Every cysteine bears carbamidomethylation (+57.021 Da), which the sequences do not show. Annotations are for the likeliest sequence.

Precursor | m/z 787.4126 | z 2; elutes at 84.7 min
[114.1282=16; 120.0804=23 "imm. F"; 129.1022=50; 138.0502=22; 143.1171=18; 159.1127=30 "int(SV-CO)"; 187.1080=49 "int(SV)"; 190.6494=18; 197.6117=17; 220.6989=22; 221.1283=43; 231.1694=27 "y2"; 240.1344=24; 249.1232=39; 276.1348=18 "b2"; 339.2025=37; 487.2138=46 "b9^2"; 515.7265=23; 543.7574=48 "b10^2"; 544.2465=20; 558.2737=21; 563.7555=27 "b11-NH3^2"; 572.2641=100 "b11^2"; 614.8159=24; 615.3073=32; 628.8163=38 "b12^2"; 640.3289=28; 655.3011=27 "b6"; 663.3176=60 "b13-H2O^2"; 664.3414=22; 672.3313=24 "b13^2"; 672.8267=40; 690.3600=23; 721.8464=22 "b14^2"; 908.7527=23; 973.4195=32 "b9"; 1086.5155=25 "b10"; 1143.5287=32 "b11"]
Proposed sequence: M[+15.9949]KHGGQFGNIGLSVI
Confidence: 99%
Modified residues: oxidation on M1
Mass error: +1.5 ppm
Bond coverage: 8 of 14
From protein: Oxidoreductase (BATR1942_07305, A0ABN3Z8R7)
Location: 315-329
Organism: Bacillus atrophaeus
Order taken from the database: M1-K2, H3-Q6, F7-N9

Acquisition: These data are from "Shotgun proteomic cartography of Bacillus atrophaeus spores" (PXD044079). Sample species: Bacillus atrophaeus ATCC 9372. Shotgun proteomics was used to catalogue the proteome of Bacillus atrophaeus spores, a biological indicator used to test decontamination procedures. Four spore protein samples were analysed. Sample conditions: strain: ATCC 9372; material: spores; extract: SDS-PAGE single band, trypsin digest. The digestion used trypsin. Acquired on Q Exactive HF.